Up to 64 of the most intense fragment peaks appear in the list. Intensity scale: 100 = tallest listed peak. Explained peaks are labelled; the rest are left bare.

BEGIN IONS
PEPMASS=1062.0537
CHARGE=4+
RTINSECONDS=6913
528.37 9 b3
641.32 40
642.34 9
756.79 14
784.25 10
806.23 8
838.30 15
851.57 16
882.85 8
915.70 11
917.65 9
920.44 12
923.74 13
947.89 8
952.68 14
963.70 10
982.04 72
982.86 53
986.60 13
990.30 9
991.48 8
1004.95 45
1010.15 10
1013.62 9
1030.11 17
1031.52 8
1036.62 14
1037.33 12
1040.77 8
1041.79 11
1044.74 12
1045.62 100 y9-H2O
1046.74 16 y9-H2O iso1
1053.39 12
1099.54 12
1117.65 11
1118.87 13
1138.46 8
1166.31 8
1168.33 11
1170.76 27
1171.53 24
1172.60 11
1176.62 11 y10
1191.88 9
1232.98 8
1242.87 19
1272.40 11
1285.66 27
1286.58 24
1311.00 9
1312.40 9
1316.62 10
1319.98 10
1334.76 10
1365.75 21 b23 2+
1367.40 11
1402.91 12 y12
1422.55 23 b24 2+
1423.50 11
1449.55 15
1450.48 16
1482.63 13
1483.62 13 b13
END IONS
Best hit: [TMT6plex]-QGIGQAPVSATEDSEIRNNAAC[Nethylmaleimide]YLPEISQLLNHVPR, 90%
Chemical formula: C180[13C]4H295N52[15N]O60S
Theoretical neutral mass: 4244.1487 Da
Error: +8.7 ppm
Matched intensity: 20%
From protein: AarF domain-containing protein kinase 1 (Adck1, Q9D0L4)
Neutral mass: 4244.186 Da
Order not shown by the fragments: Q1-I3, G4-D13, S14-Y23, P25-E26, I27-R36

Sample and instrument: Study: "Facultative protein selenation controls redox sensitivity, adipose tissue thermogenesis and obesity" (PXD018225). The sample was taken from Mus musculus. The study developed a mass spectrometric method to detect selenium incorporated into proteins in place of sulfur, focusing on thermogenic adipose tissue in mice. It examined facultative selenocysteine incorporation at cysteine sites such as UCP1 C253 and the effect of dietary selenium supplementation. Peptides were produced with trypsin as the protease. For these measurements the instrument was LTQ Orbitrap Velos and fragmentation was done by CID. Fragments were measured at unit resolution, so match them within 0.5 m/z.